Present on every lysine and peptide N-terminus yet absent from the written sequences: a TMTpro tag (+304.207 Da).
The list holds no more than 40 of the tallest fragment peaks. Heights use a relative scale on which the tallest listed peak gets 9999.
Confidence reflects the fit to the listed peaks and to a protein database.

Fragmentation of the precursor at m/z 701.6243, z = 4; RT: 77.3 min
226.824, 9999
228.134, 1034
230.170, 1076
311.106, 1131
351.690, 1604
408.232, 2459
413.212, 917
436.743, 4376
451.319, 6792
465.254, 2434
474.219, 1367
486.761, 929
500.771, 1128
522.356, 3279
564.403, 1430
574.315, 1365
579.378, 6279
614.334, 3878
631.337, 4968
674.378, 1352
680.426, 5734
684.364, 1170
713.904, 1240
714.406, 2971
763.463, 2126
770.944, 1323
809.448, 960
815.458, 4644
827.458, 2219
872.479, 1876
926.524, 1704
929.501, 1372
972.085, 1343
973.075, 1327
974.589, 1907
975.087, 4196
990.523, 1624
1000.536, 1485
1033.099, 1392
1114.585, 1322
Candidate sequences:
1) GPDGALGGANLGTSDLLYM[Oxidation]TGAK, probability 0.99
Calculated monoisotopic mass: 2802.4719 Da | Mass error: -1.4 ppm | Intensity explained: 52% | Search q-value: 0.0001 | From protein: Porin (Bd0459, Q6MQK7) | Protein's organism: Bdellovibrio bacteriovorus | Neutral mass: 2802.468 Da | Order not fixed by the main ion series: G1-D3, A5-L6, L11-L17
Peak assignments:
m/z 228.13: internal NL
m/z 311.11: internal YM[Oxidation]
m/z 451.32: y1
m/z 486.76: y6-H2O²⁺
m/z 522.36: y2
m/z 574.32: b3
m/z 579.38: y3
m/z 631.34: b4
m/z 680.43: y4
m/z 684.36: b5-H2O
m/z 763.46: y5-CH4SO
m/z 809.45: y5-H2O
m/z 815.46: b6
m/z 827.46: y5
m/z 872.48: b7
m/z 926.52: y6-CH4SO
m/z 929.50: b8
m/z 990.52: y6
m/z 1000.54: b9
m/z 1114.59: b10

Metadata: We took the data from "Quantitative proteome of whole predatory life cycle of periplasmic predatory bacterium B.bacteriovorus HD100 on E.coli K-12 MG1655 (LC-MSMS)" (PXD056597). In terms of species, the sample is from Bdellovibrio bacteriovorus HD100. Sample conditions: strain: HD100 and K-12 MG1655; material: cell pellet; genotype: wild type; medium: Ca/HEPES buffer. Peptides were produced with trypsin as the protease. The instrument used was Orbitrap Fusion Lumos.